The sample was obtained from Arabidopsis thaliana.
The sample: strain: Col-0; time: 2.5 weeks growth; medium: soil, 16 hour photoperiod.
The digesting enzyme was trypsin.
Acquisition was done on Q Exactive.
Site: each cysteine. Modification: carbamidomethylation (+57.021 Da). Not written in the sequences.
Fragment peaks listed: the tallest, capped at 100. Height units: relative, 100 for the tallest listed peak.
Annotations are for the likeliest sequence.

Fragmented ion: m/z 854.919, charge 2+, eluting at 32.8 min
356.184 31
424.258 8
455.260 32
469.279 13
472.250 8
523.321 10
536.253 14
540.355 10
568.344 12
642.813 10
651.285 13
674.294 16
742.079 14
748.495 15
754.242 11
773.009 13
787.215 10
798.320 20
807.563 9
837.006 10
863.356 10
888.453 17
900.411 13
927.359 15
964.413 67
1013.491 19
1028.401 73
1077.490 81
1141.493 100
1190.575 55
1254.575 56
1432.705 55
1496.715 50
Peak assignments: 536.25 = y5 | 651.29 = y6 +D | 798.32 = y7 +M(+15.99) | 927.36 = y8 +E | 1028.40 = y9 +T | 1141.49 = y10 +L | 1254.58 = y11 +L | 455.26 = b4 | 568.34 = b5 +L | 472.25 = y5-CH4SO | 863.36 = y8-CH4SO | 964.41 = y9-CH4SO | 1077.49 = y10-CH4SO | 1190.58 = y11-CH4SO | 540.36 = a5 | 469.28 = int(LNQL)
Proposed sequence: VLNQLLTEM(+15.99)DGM(+15.99)NAK
Estimated confidence: near certain
Could also be: none found
Elemental formula: C70H121N19O26S2
Explained intensity: 65%
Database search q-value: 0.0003
Neutral mass: 1707.823 Da
Residues whose order the peaks leave open: V1-Q4, G11-K15